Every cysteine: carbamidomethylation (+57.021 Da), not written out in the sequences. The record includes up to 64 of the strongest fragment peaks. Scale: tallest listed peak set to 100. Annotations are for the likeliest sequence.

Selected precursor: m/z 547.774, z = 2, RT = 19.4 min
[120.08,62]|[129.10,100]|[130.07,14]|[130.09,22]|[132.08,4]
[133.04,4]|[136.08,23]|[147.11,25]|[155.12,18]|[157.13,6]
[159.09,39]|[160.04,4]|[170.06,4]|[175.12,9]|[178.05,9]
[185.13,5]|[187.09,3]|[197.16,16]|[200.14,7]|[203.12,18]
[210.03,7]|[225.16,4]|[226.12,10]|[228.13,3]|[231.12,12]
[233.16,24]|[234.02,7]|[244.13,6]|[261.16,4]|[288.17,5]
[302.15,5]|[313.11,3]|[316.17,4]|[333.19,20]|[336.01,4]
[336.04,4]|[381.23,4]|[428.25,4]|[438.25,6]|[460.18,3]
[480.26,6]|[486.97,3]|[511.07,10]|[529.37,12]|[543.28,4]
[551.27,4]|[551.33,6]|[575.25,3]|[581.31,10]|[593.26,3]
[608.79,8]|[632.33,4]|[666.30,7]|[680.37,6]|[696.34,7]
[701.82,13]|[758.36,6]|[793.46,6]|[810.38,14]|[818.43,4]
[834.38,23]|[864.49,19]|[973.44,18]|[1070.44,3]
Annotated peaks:
immonium F: 120.08
y1-H2O: 129.10
y1-NH3: 130.09
y1: 147.11
a2: 233.16
b2: 261.16
y5: 632.33
y7: 834.38
Assignment: FLSDEENLK [highly likely]
Modifications: none | Molecular formula: C48H75N11O18 | Monoisotopic mass: 1093.5292 Da | Share of listed intensity explained: 36% | Cleavages seen: 3 of 8 | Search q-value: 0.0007 | Observed mass: 1093.533 Da
Likely also present: VMALELGPHK (2+, m/z 547.80): b2 231.12, b3 302.15, y3 381.23, y4 438.25, y5 551.33, y6 680.37, y7 793.46, y8 864.49

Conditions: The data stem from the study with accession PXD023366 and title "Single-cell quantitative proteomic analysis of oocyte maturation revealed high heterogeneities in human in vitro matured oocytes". This one is from Homo sapiens. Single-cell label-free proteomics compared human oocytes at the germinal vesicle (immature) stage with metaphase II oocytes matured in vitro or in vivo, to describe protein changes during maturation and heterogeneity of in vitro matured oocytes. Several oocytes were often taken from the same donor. Enzymatic digestion was performed using trypsin. The instrument was Q Exactive HF, and the fragmentation method was HCD.